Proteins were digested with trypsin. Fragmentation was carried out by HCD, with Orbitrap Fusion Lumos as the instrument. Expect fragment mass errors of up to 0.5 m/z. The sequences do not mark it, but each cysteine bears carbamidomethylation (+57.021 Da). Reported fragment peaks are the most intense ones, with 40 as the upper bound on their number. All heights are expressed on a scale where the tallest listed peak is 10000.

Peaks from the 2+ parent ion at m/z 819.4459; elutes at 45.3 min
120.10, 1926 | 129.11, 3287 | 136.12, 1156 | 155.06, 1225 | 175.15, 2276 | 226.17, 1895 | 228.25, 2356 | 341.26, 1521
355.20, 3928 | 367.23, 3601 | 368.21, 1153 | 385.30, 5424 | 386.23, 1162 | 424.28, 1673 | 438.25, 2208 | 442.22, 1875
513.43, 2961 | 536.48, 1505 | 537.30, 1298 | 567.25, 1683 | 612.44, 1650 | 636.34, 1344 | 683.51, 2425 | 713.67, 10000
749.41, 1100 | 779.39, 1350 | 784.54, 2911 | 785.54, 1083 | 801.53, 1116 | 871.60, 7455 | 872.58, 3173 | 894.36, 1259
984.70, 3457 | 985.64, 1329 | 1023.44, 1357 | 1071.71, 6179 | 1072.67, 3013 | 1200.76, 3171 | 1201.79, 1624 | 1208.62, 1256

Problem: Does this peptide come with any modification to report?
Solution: Yes. On the peptide: cyclisation to pyroglutamate on the N-terminus.

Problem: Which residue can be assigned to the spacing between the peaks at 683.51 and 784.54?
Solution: It works out to 101.03, which fits threonine (T) (residue mass 101.05).

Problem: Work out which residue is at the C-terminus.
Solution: Arginine (R).

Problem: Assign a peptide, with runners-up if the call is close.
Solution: [Gln->pyro-Glu]-QTPGAESLSTAVKPLR
Conf.: 99%

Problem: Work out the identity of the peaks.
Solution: y1 = 175.15; b4 = 367.23; b4 13C = 368.21; y3 = 385.30; y3 13C = 386.23; b5 = 438.25; y4 = 513.43; y10 2+ = 536.48; b6 = 567.25; y5 = 612.44; b7-H2O = 636.34; y6 = 683.51; y14 2+ = 713.67; b8-H2O = 749.41; y7 = 784.54; y7 13C = 785.54; y8 = 871.60; y8 13C = 872.58; y9 = 984.70; y9 13C = 985.64; y10 = 1071.71; y10 13C = 1072.67; y11 = 1200.76; y11 13C = 1201.79

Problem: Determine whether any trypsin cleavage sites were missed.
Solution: No, none.